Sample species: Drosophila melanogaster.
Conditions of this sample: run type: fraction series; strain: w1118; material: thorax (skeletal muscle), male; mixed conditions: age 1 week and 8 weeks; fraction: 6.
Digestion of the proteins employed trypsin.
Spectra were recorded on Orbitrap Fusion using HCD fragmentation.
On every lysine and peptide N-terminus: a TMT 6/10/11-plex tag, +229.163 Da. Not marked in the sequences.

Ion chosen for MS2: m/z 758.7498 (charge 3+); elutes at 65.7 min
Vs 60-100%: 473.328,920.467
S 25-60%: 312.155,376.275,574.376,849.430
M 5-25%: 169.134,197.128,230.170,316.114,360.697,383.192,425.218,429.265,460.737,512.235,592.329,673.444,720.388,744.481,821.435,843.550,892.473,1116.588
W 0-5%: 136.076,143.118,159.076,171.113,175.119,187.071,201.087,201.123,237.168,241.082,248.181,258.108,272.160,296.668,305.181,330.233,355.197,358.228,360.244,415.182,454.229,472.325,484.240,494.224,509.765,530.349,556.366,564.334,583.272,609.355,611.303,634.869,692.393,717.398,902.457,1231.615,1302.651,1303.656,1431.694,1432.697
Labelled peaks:
376.275  y1 +K
473.328  y2 +P
237.168  y2++
574.376  y3 +T
673.444  y4 +V
744.481  y5 +A
843.550  y6 +V
358.228  b2 +GA
429.265  b3 +A
592.329  b4 +Y
720.388  b5 +Q
849.430  b6 +E
920.467  b7 +A
1116.588  b9 +PV
1231.615  b10 +D
1302.651  b11 +A
1431.694  b12 +E
556.366  y3-H2O
902.457  b7-H2O
330.233  a2
564.334  a4
692.393  a5
821.435  a6
892.473  a7
143.118  int(VA-CO)
159.076  int(DA-CO)
169.134  int(PV-CO)
171.113  int(VA)
187.071  int(DA)
197.128  int(PV)
201.087  int(EA)
201.123  int(VT)
258.108  int(QE)
272.160  int(AVT)
312.155  int(PVD)
316.114  int(DAE)
383.192  int(APVD)
415.182  int(VDAE)
512.235  int(PVDAE)
611.303  int(PVDAEV)
136.076  imm Y
230.170  intact tag
1303.656  b11 iso1
1432.697  b12 iso1
Candidates, best first:
1) GAAYQEAPVDAEVAVTPK | 0.99
PTMs: only the fixed ones
Calculated monoisotopic mass: 2273.2309 Da
Mass error: -1.5 ppm
Explained intensity: 89%
Protein: Otopterin-like a isoform p (OtopLa, A0A8K1YXJ9)
Location: 199-216
Species: Drosophila melanogaster
Precursor neutral mass: 2273.228 Da